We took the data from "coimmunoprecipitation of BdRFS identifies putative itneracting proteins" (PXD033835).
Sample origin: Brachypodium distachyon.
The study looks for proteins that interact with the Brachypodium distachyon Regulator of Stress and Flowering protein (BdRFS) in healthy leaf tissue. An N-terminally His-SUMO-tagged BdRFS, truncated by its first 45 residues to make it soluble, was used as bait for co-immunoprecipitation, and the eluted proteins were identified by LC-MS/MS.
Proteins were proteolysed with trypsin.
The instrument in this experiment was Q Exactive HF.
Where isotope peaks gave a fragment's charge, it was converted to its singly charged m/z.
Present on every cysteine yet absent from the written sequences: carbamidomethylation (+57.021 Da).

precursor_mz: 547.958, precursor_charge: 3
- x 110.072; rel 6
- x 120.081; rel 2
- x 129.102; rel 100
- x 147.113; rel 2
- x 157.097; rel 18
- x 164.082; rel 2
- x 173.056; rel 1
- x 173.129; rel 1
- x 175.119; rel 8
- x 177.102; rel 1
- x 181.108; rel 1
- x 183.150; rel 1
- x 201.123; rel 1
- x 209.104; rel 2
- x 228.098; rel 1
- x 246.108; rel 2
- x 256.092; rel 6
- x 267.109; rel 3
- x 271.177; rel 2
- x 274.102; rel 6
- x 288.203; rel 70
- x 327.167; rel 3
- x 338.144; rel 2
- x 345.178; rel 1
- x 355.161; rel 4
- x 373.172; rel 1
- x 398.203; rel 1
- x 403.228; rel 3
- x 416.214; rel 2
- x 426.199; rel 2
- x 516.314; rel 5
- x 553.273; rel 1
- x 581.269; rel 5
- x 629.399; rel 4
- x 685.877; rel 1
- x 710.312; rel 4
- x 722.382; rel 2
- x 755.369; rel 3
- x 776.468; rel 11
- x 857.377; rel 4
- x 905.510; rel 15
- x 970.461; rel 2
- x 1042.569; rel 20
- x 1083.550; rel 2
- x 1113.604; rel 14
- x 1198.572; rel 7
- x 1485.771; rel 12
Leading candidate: GVN[Deamidated]GTVAHEFIIDLR
Estimated confidence: fairly high
Mods: deamidation on N3
Chemical formula: C73H116N20O23
Theoretical neutral mass: 1640.8522 Da
Matched intensity: 86%
Backbone bonds with an ion: 11 of 14
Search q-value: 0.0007
Protein: Glycine cleavage system P protein (LOC100845191, I1HQW3)
Protein positions: 869-883
Taxon: Brachypodium distachyon
Order not shown by the fragments: G1-V2, G4-V6
Fragment annotation:
- a2, 129.102
- y2, 288.203
- y8, 1042.569
- b2, 157.097
- y7, 905.510
- y9, 1113.604
- y13, 1485.771
- y6, 776.468
- y1, 175.119
- internal N[Deamidated]GT-H2O, 256.092
- internal N[Deamidated]GT, 274.102
- immonium H, 110.072
- y4, 516.314
- y5, 629.399
- internal HE, 267.109
- y3, 403.228
- internal AHE, 338.144
- internal AH, 209.104
- immonium F, 120.081
- y2-NH3, 271.177
- y12++, 685.877
- internal TV, 201.123
- internal TV-CO, 173.129
- internal N[Deamidated]G, 173.056
- internal AH-CO, 181.108
- internal VN[Deamidated]GT, 373.172